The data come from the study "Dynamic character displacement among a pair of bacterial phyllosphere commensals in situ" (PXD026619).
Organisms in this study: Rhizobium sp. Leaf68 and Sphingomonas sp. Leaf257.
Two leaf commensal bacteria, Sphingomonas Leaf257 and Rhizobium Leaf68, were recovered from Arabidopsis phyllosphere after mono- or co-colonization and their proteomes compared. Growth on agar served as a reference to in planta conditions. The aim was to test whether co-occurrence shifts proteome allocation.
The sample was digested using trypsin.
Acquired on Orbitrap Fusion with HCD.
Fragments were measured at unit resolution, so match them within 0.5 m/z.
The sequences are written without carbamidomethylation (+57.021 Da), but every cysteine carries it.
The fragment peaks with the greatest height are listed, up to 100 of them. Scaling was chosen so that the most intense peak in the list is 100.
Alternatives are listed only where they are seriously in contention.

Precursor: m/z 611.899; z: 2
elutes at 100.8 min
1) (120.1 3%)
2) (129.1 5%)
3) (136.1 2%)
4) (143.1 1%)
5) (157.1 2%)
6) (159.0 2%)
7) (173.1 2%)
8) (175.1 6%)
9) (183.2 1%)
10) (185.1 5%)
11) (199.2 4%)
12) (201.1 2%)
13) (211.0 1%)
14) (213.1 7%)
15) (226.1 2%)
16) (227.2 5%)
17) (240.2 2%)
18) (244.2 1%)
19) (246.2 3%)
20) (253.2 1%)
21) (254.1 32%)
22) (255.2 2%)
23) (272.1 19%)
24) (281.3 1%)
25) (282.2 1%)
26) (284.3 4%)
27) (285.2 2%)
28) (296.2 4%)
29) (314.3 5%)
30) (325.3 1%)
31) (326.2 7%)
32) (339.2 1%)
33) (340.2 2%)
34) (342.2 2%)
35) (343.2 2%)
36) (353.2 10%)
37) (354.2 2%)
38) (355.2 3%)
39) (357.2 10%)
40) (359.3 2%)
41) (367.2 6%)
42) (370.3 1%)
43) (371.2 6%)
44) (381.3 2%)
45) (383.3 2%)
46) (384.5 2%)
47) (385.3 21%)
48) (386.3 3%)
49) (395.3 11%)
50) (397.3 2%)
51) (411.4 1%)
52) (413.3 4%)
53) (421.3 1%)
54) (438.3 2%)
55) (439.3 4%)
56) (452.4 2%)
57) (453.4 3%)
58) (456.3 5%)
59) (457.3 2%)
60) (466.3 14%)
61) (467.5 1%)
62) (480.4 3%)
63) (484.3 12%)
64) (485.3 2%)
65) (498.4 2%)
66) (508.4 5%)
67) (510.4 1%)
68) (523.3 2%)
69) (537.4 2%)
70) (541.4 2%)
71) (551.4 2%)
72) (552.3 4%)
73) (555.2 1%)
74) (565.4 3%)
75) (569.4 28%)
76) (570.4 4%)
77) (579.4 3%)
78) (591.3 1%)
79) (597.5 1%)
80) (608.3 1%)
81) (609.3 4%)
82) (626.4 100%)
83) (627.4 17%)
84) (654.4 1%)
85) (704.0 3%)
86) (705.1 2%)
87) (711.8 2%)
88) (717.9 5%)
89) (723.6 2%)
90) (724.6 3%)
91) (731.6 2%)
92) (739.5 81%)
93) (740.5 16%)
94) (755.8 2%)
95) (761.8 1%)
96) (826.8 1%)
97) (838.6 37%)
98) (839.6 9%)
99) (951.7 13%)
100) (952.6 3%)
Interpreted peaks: y1 +R = 175.1, y2 +A = 246.2, y3 +L = 359.3, y5 +PI = 569.4, y6 +G = 626.4, y7 +L = 739.5, y8 +V = 838.6, y9 +L = 951.7, b2 +AS = 159.0, b3 +I = 272.1, b4 +L = 385.3, b5 +V = 484.3, y6-NH3 = 609.3, b3-H2O = 254.1, b4-H2O = 367.2, b5-H2O = 466.3, b6-H2O = 579.4, a4 = 357.2, a5 = 456.3, b4 M+1 = 386.3, b5-H2O M+1 = 467.5, b5 M+1 = 485.3, y5 M+1 = 570.4, y6 M+1 = 627.4, y7 M+1 = 740.5, y8 M+1 = 839.6, y9 M+1 = 952.6
Best candidate: ASILVLGPILAR - confident
Modifications: none; Elemental formula: C57H103N15O14; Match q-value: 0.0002; Protein match: UDP-N-acetylglucosamine 1-carboxyvinyltransferase (murA, A0A7Y7QUU0); Protein positions: 100-111; Measured neutral mass: 1221.783 Da